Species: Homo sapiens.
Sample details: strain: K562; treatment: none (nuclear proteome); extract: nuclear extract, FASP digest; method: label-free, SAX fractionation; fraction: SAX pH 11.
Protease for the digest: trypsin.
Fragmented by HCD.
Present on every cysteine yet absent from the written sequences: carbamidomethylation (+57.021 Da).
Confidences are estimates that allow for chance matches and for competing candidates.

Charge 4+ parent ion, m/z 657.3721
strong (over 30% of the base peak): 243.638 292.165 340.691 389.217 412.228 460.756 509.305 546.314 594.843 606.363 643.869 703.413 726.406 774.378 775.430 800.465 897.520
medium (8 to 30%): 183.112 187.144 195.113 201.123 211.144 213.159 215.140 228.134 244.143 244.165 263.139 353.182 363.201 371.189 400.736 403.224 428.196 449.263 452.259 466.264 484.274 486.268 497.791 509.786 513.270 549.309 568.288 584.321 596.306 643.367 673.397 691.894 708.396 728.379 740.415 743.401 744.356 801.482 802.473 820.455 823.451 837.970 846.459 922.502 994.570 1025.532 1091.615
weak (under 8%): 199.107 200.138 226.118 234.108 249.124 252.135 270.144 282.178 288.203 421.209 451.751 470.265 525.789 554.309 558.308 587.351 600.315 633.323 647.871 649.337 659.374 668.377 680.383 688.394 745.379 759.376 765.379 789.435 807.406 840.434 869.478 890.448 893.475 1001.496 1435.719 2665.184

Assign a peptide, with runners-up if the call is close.
GAVPTATIIEPPPPPPPPPPPPPPAPK
Conf.: 99%

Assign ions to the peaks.
- y7+, 703.413
- y8+, 800.465
- internal PPP, 292.165
- y6+, 606.363
- y9+, 897.520
- y5+, 509.305
- y12++, 594.843
- y11++, 546.314
- internal PPPP, 389.217
- y15++, 740.415
- y10++, 497.791
- internal PTATI, 484.274
- b3+, 228.134
- y14++, 691.894
- y13++, 643.367
- y2+, 244.165
- y10+, 994.570
- y9++, 449.263
- internal PPPPP, 486.268
- y8++, 400.736
- internal PPPA, 363.201
- y11+, 1091.615
- internal PTAT, 371.189
- internal PTA, 270.144
- internal EPPP, 421.209
- y18-NH3++, 893.475
- internal PTA-H2O, 252.135
- a3+, 200.138